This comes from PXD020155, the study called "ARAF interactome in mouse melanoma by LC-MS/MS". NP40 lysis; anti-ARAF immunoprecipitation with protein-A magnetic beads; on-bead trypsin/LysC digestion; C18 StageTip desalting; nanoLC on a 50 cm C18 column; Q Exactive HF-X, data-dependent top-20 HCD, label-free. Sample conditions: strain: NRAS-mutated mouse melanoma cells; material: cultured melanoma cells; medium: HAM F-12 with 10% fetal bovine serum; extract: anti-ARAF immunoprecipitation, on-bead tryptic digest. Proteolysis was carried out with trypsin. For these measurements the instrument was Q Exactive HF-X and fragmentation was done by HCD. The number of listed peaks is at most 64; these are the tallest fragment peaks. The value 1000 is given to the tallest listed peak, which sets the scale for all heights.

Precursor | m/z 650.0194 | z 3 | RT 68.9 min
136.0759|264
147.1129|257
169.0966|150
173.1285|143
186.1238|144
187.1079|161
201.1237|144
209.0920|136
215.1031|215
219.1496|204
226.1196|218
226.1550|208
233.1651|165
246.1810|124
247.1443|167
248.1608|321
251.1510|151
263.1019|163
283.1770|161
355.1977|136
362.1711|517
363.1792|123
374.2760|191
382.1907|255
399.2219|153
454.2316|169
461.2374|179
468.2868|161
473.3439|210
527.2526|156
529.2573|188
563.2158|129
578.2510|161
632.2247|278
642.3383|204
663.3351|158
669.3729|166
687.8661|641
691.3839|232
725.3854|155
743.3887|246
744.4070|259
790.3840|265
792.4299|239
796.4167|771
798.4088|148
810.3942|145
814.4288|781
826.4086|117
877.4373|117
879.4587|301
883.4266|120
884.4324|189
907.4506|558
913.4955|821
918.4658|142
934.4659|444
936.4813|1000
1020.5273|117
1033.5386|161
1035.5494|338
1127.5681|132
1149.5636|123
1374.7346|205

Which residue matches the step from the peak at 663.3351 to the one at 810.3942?
gap=147.0591; residue=phenylalanine (F); residue mass=147.0684

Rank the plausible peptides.
- VDFVIPKELPFGDKDTK (prob. 0.99)

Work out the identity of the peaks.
{"147.1129": "y1", "187.1079": "a2", "215.1031": "b2", "248.1608": "y2", "355.1977": "internal PKE", "362.1711": "b3", "454.2316": "y8(2+)", "461.2374": "b4", "663.3351": "y6", "687.8661": "y12(2+)", "744.4070": "y13(2+)", "810.3942": "y7", "907.4506": "y8", "1020.5273": "y9", "1149.5636": "y10", "1374.7346": "y12"}

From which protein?
Cold shock domain-containing protein E1 (Csde1, Q91W50), residues 289 to 305.

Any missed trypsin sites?
2 in total, after K7 and K14.